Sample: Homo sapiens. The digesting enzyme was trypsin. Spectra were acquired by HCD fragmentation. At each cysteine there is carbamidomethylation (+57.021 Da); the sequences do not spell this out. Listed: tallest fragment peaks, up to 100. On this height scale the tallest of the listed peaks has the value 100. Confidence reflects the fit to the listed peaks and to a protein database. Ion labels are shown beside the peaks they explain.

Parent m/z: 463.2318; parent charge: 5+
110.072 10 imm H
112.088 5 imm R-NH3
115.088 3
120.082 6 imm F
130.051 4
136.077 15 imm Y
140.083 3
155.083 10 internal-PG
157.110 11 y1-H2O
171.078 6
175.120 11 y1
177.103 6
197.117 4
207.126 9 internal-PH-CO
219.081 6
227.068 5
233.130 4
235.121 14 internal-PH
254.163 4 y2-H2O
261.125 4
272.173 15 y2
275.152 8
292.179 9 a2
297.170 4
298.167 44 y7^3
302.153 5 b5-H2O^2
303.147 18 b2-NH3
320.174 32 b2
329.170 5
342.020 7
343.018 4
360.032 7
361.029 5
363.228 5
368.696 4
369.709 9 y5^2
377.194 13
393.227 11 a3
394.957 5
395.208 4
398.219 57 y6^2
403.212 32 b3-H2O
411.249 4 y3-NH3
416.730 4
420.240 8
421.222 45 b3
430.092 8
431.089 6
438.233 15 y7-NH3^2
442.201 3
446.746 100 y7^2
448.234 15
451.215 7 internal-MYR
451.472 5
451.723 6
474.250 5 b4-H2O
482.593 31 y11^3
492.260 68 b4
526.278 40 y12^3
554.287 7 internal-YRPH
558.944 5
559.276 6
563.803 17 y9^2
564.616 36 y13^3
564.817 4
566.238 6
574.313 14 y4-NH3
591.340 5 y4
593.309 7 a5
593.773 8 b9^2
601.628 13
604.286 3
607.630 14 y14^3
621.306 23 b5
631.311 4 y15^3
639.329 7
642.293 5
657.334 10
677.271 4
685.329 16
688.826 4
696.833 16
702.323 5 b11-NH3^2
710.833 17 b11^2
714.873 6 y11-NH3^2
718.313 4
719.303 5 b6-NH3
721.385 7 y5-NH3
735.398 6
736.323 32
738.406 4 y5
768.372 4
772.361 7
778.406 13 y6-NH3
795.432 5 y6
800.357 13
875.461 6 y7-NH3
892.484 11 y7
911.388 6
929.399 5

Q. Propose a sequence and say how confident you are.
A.
#1 RYTAEDMYRPHPGFYRPR [firm, 99%]

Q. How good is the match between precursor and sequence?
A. Computed m/z 463.2287, giving +6.8 ppm error.